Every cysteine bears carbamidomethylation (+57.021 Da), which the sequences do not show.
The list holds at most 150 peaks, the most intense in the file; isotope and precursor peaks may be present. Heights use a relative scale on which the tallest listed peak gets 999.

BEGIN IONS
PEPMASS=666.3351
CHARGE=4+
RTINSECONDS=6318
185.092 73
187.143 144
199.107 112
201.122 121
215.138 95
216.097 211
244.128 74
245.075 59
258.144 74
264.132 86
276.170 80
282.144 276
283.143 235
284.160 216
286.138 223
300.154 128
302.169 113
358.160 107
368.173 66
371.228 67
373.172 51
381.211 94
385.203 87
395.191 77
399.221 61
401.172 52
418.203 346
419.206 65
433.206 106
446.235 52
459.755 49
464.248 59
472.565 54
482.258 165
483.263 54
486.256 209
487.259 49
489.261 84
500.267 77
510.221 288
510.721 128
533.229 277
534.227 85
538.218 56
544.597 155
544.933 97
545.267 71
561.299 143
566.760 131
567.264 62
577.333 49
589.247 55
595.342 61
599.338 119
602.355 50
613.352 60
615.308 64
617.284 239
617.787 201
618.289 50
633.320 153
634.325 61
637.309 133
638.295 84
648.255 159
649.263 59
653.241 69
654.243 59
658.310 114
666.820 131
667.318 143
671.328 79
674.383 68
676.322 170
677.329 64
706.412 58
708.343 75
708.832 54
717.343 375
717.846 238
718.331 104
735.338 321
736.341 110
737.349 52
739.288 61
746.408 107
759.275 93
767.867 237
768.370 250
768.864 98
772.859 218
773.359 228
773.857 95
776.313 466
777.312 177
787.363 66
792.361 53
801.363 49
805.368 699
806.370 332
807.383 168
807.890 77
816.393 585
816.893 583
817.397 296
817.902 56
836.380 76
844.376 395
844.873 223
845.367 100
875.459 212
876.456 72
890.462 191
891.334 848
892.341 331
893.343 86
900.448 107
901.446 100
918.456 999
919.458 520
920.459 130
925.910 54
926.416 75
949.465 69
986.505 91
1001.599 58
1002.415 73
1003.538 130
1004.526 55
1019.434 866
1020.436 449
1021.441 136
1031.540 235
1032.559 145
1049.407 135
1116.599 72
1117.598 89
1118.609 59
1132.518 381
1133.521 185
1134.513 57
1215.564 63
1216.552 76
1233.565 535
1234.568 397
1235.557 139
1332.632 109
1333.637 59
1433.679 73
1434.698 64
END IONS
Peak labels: 418.20 = y3, 533.23 = y4, 648.26 = y5, 776.31 = y6, 891.33 = y7, 1019.43 = y8, 510.22 = y8^2+, 1132.52 = y9, 566.76 = y9^2+, 1233.57 = y10, 617.28 = y10^2+, 1332.63 = y11, 1433.68 = y12, 717.34 = y12^2+, 767.87 = y13^2+, 816.39 = y14^2+, 544.60 = y14^3+, 286.14 = b3, 433.21 = b4, 561.30 = b5, 676.32 = b6, 805.37 = b7, 918.46 = b8, 1031.54 = b9, 401.17 = y3-NH3, 1002.42 = y8-NH3, 1215.56 = y10-H2O, 708.34 = y12-H2O^2+, 708.83 = y12-NH3^2+, 807.38 = y14-H2O^2+, 658.31 = b6-H2O, 787.36 = b7-H2O, 900.45 = b8-H2O, 258.14 = a3, 890.46 = a8, 1003.54 = a9, 187.14 = internal-TI-CO, 199.11 = internal-PT, 201.12 = internal-TV, 215.14 = internal-TI, 244.13 = internal-KD, 245.08 = internal-DE, 276.17 = internal-FK, 282.14 = internal-PTT-H2O, 284.16 = internal-TTV-H2O, 300.15 = internal-PTT, 302.17 = internal-TTV, 358.16 = internal-DEI, 373.17 = internal-KDE, 399.22 = internal-PTTV, 486.26 = internal-KDEI, 500.27 = internal-PTTVT, 613.35 = internal-PTTVTI, 419.21 = y3 isotope, 487.26 = internal-KDEI isotope, 510.72 = y8^2+ isotope, 534.23 = y4 isotope, 544.93 = y14^3+ isotope, 545.27 = y14^3+ 2nd isotope, 567.26 = y9^2+ isotope, 617.79 = y10^2+ isotope, 618.29 = y10^2+ 2nd isotope, 649.26 = y5 isotope, 677.33 = b6 isotope, 717.85 = y12^2+ isotope, 768.37 = y13^2+ isotope, 777.31 = y6 isotope, 806.37 = b7 isotope, 807.89 = y14-H2O^2+ isotope, 816.89 = y14^2+ isotope, 817.40 = y14^2+ 2nd isotope, 817.90 = y14^2+ 3rd isotope, 892.34 = y7 isotope, 893.34 = y7 2nd isotope, 901.45 = b8-H2O isotope, 919.46 = b8 isotope, 920.46 = b8 2nd isotope, 1020.44 = y8 isotope, 1021.44 = y8 2nd isotope, 1133.52 = y9 isotope, 1234.57 = y10 isotope, 1333.64 = y11 isotope
Leading candidate: DGLFKDEIIPTTVTIKDQDDNER (confident)
Chemical formula: C114H184N30O43
Calculated monoisotopic mass: 2661.3134 Da
Error: -0.8 ppm
Explained intensity: 71%
Bond coverage: 18 of 22
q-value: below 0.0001
Observed mass: 2661.311 Da
Stretches of unproven order: D1-L3, N21-R23

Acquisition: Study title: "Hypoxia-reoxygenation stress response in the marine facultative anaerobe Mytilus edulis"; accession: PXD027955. Sample origin: Mytilus edulis. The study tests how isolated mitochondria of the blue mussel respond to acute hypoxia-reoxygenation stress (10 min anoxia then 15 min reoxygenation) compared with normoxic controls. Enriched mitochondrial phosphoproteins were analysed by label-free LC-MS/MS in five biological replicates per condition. Experimental condition: material: digestive gland mitochondria; extract: phosphoprotein enrichment; treatment: hypoxia-reoxygenation (10 min anoxia, 15 min reoxygenation). Protein cleavage by trypsin. The mass spectrometer was Q Exactive.